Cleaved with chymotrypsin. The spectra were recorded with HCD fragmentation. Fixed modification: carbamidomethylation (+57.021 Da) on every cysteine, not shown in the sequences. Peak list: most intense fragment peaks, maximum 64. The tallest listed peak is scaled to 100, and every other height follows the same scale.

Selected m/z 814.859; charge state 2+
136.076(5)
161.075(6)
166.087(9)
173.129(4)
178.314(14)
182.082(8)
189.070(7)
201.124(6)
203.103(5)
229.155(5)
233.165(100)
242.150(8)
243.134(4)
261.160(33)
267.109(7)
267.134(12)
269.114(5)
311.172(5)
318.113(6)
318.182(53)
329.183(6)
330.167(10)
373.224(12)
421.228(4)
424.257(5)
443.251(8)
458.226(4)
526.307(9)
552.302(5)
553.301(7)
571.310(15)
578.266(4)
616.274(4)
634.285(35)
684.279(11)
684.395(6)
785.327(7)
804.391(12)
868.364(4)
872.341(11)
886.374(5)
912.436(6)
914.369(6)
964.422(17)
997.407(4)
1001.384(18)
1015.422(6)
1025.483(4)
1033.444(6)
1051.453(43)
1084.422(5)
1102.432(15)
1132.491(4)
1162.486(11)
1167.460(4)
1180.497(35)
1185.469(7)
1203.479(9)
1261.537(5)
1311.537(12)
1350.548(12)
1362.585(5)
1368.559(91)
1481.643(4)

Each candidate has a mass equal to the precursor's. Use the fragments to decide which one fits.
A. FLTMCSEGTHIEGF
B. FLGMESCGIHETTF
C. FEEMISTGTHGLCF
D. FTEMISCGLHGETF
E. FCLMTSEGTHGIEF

Which one? B, FLGMESCGIHETTF. The b and y ions that match come to 4 for A, 16 for B, 2 for C, 4 for D and 2 for E.

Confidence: 99%
Fragment matches: GM-CO internal (161.075) | y1 (166.087) | GM internal (189.070) | TT internal (203.103) | a2 (233.165) | b2 (261.160) | HE internal (267.109) | y2 (267.134) | GME internal (318.113) | b3 (318.182) | b5 (578.266) | y5-H2O (616.274) | y5 (634.285) | y7 (804.391) | y8 (964.422) | y9-H2O (1033.444) | y9 (1051.453) | b10 (1132.491) | y10-H2O (1162.486) | y10 (1180.497) | b11 (1261.537) | y11 (1311.537) | y12-H2O (1350.548) | b12 (1362.585) | y12 (1368.559) | y13 (1481.643)